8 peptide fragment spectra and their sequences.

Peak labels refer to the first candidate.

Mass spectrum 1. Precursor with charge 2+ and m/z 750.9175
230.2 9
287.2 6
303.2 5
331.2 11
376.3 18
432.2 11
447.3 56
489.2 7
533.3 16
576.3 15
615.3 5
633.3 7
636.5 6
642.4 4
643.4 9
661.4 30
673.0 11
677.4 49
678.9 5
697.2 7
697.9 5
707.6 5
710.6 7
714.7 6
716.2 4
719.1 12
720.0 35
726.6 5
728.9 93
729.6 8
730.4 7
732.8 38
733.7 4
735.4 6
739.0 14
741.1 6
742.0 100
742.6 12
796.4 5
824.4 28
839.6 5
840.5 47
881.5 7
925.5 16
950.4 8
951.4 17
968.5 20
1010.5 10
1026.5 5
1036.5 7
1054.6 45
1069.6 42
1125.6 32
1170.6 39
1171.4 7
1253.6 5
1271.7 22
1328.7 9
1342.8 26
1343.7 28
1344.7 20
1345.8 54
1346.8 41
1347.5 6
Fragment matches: y1 376.3, y2 447.3, y3 576.3, y4 677.4, y5 840.5, y6 968.5, y7 1069.6, y8 1170.6, b1 331.2, b2 432.2, b3 533.3, b4 661.4, b5 824.4, b6 925.5, b7 1054.6, b8 1125.6, y6-H2O 950.4, y6-NH3 951.4, b4-H2O 643.4, b7-H2O 1036.5, a1 303.2, a4 633.3, a5 796.4, a7 1026.5, precursor-H2O++ 742.0
Putative IDs:
* [TMT6plex]-TTTQYTEAK[TMT6plex] (prob. 99%)
Protein: Dimethylglycine dehydrogenase, mitochondrial (Dmgdh, Q63342)

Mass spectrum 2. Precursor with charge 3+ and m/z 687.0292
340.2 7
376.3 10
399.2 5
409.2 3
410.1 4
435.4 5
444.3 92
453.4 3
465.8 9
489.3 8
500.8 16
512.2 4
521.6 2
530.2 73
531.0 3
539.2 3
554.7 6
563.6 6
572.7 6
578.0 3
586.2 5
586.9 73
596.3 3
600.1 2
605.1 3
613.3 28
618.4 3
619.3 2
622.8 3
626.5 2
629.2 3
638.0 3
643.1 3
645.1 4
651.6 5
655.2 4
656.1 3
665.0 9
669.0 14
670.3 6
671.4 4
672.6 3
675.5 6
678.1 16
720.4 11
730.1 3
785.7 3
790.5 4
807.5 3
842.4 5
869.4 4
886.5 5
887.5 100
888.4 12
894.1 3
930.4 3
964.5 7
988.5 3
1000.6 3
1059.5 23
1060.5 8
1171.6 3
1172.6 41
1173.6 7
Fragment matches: y1 376.3, y2 489.3, y3 618.4, y4 675.5, y5 790.5, y6 887.5, y6++ 444.3, y7 1000.6, y7++ 500.8, b4 720.4, b6++ 465.8, b7 1059.5, b7++ 530.2, b8 1172.6, b8++ 586.9, y9-H2O++ or y9-NH3++ 613.3, y6 isotope 888.4, b7 isotope 1060.5, b8 isotope 1173.6
Putative IDs:
* [TMT6plex]-SC[Carbamidomethyl]DQPLEIPN[Deamidated]GEIK[TMT6plex] (prob. 98%)
Protein: Complement factor H (Cfh, Q91YB6)

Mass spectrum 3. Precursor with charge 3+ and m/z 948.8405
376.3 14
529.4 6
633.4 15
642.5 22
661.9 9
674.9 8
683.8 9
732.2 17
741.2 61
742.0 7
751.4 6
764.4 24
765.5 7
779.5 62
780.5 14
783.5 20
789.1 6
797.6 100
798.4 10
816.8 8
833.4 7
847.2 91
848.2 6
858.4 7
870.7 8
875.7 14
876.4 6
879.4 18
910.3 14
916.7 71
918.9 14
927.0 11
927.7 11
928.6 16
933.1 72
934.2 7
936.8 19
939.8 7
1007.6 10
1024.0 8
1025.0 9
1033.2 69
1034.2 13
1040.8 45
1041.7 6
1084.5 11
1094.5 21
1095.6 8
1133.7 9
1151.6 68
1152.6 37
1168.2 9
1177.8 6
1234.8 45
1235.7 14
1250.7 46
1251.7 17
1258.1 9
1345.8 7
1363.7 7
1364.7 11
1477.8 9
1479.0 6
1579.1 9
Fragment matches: y1 376.3, y4 764.4, y5 879.4, y6 1007.6, y7 1094.5, y8 1151.6, y9 1250.7, y10 1363.7, y11 1477.8, y14++ 927.7, y17++ 1033.2, y21++ 1258.1, b3 529.4, b4 642.5, b5 779.5, b10++ 633.4, b11++ 683.8, b12++ 741.2, b13++ 797.6, b14++ 847.2, b15++ 875.7, b18++ 1040.8, b19++ 1084.5, b21++ 1234.8, y10-H2O 1345.8, y17-H2O++ 1024.0, b11-H2O++ 674.9, b12-H2O++ 732.2, b20-H2O++ 1168.2, y4 isotope 765.5, b5 isotope 780.5, y7 isotope 1095.6, y8 isotope 1152.6, y9 isotope 1251.7
Putative IDs:
* [TMT6plex]-VVTIHPGGFQTNIVGSQDSWDK[TMT6plex] picked at isotope +1 (prob. 99%)
Protein: Estradiol 17-beta-dehydrogenase 2 (Hsd17b2, Q62730)

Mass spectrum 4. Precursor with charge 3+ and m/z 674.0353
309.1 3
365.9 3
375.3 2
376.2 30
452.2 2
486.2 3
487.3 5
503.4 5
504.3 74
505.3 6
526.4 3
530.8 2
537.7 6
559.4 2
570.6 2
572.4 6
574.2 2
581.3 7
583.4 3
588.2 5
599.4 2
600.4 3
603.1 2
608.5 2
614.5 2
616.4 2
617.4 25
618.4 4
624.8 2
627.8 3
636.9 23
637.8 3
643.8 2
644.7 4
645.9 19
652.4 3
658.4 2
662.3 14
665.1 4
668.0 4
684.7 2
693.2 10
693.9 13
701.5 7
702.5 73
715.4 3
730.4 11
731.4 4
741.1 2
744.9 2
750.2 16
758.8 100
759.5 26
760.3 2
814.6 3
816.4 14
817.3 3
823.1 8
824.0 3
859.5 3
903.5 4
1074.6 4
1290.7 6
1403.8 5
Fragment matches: y1 376.2, y2 504.3, y3 617.4, y4 730.4, y4++ 365.9, y5 859.5, y7++ 530.8, y8++ 559.4, b3 574.2, b5 816.4, b6 903.5, b8 1074.6, b8++ 537.7, b9++ 581.3, b10 1290.7, b10++ 645.9, b11 1403.8, b11++ 702.5, b12++ 758.8, b13++ 823.1, y2-H2O 486.2, y2-NH3 487.3, y3-H2O 599.4, y3-NH3 600.4, b9-H2O++ 572.4, b10-H2O++ 636.9, b11-H2O++ 693.2, b12-H2O++ 750.2, y2 isotope 505.3, y3 isotope 618.4, y4 isotope 731.4, b5 isotope 817.3
Putative IDs:
* [TMT6plex]-SQEELSGNSELIQK[TMT6plex] (prob. 99%)
Protein: Protein NDRG2 (Ndrg2, Q8VBU2)

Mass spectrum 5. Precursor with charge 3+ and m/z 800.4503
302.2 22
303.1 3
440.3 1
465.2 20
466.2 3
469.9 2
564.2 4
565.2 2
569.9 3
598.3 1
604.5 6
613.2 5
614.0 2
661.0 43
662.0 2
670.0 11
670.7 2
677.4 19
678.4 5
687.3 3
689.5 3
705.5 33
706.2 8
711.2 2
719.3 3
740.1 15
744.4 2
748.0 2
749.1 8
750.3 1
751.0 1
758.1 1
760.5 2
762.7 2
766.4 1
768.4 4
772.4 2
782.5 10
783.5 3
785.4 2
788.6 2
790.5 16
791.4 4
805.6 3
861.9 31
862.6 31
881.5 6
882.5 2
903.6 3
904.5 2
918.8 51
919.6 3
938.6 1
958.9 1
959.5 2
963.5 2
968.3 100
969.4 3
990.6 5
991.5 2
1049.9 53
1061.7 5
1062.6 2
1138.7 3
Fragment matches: y2 302.2, y3 465.2, y4 564.2, y5 677.4, y6 790.5, y7 903.6, y8 990.6, y9 1061.7, b5 768.4, b6 881.5, b9 1138.7, b11++ 670.0, b12++ 705.5, b13++ 749.1, b14++ 805.6, b15++ 861.9, b16++ 918.8, b17++ 968.3, b18++ 1049.9, y6-H2O 772.4, b10-H2O++ 604.5, b11-H2O++ 661.0, b13-H2O++ 740.1, y3 isotope 466.2, y5 isotope 678.4, y6 isotope 791.4, b6 isotope 882.5, y7 isotope 904.5, y9 isotope 1062.6
Putative IDs:
* [TMT6plex]-VNPVEIGAESLASLLIVYPW (prob. 90%)

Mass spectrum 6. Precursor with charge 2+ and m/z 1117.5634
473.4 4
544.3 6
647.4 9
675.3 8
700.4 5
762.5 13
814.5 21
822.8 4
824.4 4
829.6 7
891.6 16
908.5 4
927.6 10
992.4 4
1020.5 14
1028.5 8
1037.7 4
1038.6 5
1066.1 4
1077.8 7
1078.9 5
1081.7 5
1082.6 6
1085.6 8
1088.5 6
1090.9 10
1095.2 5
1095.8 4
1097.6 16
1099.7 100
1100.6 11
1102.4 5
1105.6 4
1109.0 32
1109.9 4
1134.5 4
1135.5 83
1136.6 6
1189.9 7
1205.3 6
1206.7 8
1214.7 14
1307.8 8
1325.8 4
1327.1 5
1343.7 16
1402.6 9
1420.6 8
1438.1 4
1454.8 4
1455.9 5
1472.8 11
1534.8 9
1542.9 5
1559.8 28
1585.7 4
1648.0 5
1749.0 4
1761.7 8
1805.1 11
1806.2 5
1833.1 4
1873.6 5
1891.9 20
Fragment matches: y4 473.4, y6 700.4, y7 814.5, y8 927.6, y9 1028.5, y10 1099.7, y11 1214.7, y12 1343.7, y13 1472.8, y14 1559.8, y18 1891.9, b4 544.3, b5 675.3, b6 762.5, b7 891.6, b8 1020.5, b9 1135.5, b10 1206.7, b11 1307.8, b12 1420.6, b13 1534.8, b14 1648.0, b16 1833.1, y10-H2O 1081.7, y10-NH3 1082.6, y12-H2O 1325.8, y13-H2O 1454.8, b12-H2O 1402.6, a5 647.4, precursor-H2O++ 1109.0, y10 isotope 1100.6, b9 isotope 1136.6
Putative IDs:
* [TMT6plex]-LSGGMSEEDATLNLNAINR (prob. 99%)
Protein: Fructose-bisphosphate aldolase (Aldob, F7FHU2)

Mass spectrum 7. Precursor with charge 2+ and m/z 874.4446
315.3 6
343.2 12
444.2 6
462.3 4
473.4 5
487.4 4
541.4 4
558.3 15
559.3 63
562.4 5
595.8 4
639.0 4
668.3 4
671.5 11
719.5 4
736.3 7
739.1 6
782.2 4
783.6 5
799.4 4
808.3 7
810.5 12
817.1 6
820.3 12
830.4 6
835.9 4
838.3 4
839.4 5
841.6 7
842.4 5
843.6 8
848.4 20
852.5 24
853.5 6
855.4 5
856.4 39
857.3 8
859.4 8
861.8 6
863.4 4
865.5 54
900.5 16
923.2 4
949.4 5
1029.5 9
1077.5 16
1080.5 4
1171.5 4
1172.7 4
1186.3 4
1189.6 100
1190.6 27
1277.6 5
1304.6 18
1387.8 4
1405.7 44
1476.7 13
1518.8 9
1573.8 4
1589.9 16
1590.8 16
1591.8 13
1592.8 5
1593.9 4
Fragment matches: y5 558.3, y6 671.5, y7 799.4, y8 900.5, y9 1029.5, y10 1189.6, y11 1304.6, b2 444.2, b3 559.3, b4 719.5, b5 848.4, b6 949.4, b7 1077.5, b9 1277.6, b11 1476.7, b12 1573.8, y10-H2O 1171.5, b5-H2O 830.4, a1 315.3, a5 820.3, y3 or b1 343.2, y12 or b10 1405.7, precursor-H2O++ 865.5, y10-H2O isotope 1172.7
Putative IDs:
* [TMT6plex]-LTDC[Carbamidomethyl]ETQLSQAPR (prob. 99%)
Protein: Fatty-acid amide hydrolase 1 (Faah, P97612)

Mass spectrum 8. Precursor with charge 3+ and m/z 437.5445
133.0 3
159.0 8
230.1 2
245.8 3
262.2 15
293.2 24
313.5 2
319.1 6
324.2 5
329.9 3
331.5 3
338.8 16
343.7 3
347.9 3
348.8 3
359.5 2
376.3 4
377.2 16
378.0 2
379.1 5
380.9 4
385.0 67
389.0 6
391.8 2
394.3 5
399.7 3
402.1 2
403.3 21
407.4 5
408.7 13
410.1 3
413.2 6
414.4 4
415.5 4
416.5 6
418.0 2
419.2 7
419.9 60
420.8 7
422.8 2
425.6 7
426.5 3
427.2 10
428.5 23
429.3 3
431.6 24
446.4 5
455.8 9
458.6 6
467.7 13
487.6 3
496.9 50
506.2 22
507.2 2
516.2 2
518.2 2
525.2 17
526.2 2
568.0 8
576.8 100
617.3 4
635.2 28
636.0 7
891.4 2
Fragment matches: y2 262.2, y3 377.2, y4 506.2, y5 635.2, y6++ 496.9, y7++ 576.8, y7+++ 385.0, y8+++ 408.7, b2 159.0, b3 319.1, b4++ 338.8, b5++ 403.3, b6++ 467.7, b7++ 525.2, y5-H2O 617.3, precursor-H2O+++ 431.6, y3 isotope 378.0, y4 isotope 507.2, y5 isotope 636.0
Putative IDs:
* SAC[Carbamidomethyl]K[TMT6plex]EEDSR (prob. 99%)
Protein: Murinoglobulin 1 like 1 (Mug5, A0A8I5Y1T7)

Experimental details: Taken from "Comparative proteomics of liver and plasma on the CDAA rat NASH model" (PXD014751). The sample was sourced from Rattus norvegicus. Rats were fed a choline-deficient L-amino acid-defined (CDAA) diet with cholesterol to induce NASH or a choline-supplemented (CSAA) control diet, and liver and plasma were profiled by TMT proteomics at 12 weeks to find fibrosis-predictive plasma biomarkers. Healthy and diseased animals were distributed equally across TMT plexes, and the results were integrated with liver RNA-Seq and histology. Recorded for this sample: strain: Han Wistar (RjHan:WI); time: 12 weeks on diet; diet: CDAA and CSAA animals mixed in one TMT plex. enzyme=trypsin. MS instrument: Orbitrap Fusion Lumos | fragmentation: CID. Fragment m/z values are accurate only to about 0.5.